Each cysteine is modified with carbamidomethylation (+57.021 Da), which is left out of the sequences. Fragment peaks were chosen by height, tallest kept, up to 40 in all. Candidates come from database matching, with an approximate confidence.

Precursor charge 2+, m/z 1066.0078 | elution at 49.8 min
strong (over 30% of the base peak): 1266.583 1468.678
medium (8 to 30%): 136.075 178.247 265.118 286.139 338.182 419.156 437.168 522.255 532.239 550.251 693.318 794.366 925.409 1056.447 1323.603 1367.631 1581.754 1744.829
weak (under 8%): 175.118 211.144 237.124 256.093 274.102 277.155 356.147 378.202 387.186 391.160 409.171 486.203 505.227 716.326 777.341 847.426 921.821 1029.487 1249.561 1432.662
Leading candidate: IGDTYITTPIMMTPEEYR
ID confidence: near certain
Next best: n/a
Modified residues: none
Chemical formula: C94H147N21O31S2
Monoisotopic mass: 2130.0013 Da
Matched intensity: 81%
Bonds covered: 12 of 17
Order not shown by the fragments: I1-D3, P9-I10, P14-E16
Interpreted peaks: 1266.583 is y10; 1468.678 is y12; 1367.631 is y11; 1581.754 is y13; 693.318 is y5; 437.168 is internal-GDTY; 925.409 is y7; 522.255 is a5; 550.251 is b5; 265.118 is internal-TY; 794.366 is y6; 1056.447 is y8; 532.239 is b5-H2O; 136.075 is imm Y; 286.139 is b3; 1744.829 is y14; 338.182 is y2; 378.202 is internal-TYI; 237.124 is internal-TY-CO; 211.144 is internal-PI; 274.102 is internal-GDT; 277.155 is internal-YI; 1249.561 is y10-NH3; 256.093 is internal-GDT-H2O; 387.186 is b4; 777.341 is y6-NH3; 356.147 is internal-PEE; 175.118 is y1

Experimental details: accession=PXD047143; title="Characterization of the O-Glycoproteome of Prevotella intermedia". The material is from Prevotella intermedia ATCC 25611 = DSM 20706. Experimental condition: strain: ATCC 25611. Cleavage enzyme: trypsin. The measurements were made on Orbitrap Fusion Lumos.